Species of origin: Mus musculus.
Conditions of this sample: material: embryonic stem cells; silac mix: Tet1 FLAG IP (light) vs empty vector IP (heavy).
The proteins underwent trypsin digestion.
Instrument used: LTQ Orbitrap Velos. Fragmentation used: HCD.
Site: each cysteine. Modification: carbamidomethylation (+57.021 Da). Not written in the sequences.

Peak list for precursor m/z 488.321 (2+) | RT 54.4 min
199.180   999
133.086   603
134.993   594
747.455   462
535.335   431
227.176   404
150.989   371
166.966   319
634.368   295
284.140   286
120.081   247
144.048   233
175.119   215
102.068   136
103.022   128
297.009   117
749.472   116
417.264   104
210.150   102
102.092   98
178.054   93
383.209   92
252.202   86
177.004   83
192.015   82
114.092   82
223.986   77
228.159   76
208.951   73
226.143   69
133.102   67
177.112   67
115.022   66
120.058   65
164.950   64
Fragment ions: none made
Peptide matches: unassigned
Neutral mass: 974.627 Da